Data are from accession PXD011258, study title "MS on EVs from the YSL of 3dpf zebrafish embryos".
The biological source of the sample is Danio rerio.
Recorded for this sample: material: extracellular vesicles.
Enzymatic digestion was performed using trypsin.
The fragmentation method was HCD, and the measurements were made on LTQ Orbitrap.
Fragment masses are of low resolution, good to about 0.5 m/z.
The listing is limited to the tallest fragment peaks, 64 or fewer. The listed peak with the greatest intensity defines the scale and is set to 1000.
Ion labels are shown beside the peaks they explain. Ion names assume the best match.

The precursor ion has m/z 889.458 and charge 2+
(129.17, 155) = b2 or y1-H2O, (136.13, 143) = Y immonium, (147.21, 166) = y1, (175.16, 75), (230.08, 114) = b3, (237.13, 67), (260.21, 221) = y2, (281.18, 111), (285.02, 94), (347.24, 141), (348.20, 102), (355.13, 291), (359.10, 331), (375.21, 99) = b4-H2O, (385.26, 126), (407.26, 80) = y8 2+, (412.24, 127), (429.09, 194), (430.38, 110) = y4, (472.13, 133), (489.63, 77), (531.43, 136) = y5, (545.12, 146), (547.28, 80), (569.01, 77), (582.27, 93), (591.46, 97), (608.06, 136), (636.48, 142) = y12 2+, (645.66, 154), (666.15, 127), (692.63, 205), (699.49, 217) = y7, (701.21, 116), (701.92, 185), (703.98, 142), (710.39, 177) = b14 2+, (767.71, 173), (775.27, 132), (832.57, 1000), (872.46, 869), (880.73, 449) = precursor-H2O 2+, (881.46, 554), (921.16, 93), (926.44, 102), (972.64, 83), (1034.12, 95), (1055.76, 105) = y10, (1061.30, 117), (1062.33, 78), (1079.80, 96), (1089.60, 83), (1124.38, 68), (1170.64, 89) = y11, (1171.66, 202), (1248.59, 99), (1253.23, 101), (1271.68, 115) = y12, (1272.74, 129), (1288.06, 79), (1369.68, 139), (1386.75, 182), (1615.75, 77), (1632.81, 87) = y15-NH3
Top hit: GATYNTDNKNPATAVLK - high, 99%
Modified residues: none; Backbone bonds with an ion: 11 of 16; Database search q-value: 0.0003; Species: Danio rerio; Neutral mass: 1776.901 Da